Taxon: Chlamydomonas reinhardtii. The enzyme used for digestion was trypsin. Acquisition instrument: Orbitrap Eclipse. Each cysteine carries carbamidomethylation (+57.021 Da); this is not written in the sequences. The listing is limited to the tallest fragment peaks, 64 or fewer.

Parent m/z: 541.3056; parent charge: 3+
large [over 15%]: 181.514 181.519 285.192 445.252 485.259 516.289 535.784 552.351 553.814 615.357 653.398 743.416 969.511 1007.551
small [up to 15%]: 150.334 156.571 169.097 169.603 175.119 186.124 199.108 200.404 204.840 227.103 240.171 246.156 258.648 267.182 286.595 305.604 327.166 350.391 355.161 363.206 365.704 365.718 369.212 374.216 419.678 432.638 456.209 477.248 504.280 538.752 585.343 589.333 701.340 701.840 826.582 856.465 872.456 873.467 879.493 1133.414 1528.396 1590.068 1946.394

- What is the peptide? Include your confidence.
  GKVPAVTPEQVAAQAR - near certain, 99%

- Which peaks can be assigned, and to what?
  175.119  y1
246.156  y2
374.216  y3
445.252  y4
516.289  y5
258.648  y5^2
615.357  y6
743.416  y7
872.456  y8
969.511  y9
485.259  y9^2
535.784  y10^2
186.124  b2
285.192  b3
552.351  b6
653.398  b7
879.493  b9
1007.551  b10
504.280  b10^2
553.814  b11^2
589.333  b12^2
169.097  b2-NH3
267.182  b3-H2O
199.108  internal TP
227.103  internal PE
355.161  internal PEQ
369.212  internal PAVT
456.209  internal TPEQ
873.467  y8 M+1